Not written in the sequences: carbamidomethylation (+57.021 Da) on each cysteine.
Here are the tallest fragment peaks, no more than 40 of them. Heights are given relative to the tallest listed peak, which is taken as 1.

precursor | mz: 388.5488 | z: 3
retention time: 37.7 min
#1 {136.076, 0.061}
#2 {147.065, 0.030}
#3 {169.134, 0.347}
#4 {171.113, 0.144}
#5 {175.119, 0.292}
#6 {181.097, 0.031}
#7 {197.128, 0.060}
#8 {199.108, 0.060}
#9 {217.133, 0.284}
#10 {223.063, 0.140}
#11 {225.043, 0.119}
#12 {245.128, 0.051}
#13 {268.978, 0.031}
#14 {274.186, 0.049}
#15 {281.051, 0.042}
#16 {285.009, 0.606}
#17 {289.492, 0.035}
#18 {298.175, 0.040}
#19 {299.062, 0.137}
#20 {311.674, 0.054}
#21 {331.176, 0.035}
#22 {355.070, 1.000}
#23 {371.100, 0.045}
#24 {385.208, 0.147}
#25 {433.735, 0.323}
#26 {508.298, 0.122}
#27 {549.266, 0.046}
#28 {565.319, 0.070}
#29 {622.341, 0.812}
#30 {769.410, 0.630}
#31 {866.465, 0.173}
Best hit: TPVPFGGPHVR
Est. probability: 0.99
Calculated monoisotopic mass: 1162.6247 Da
Error: -0.1 ppm
Cleavages seen: 8 of 10
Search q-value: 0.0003
Protein: Myozenin-3 (Myoz3, Q8R4E4)
Position in protein: 191-201
Measured neutral mass: 1162.625 Da
Order not shown by the fragments: T1-P2, P8-H9
Fragment matches:
175.119: y1
274.186: y2
508.298: y4
565.319: y5
622.341: y6
311.674: y6++
769.410: y7
385.208: y7++
866.465: y8
433.735: y8++
289.492: y8+++
199.108: b2
298.175: b3
181.097: b2-H2O
171.113: a2
169.134: internal PV-CO
197.128: internal PV
217.133: internal PF-CO
245.128: internal PF

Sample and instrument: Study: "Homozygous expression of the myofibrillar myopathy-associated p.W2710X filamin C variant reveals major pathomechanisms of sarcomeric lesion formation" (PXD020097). Sample: Mus musculus. Sample conditions: material: soleus muscle fiber sarcoplasm, laser-microdissected; extract: tryptic digest. The peptides result from digestion with trypsin. Acquisition was done on Q Exactive.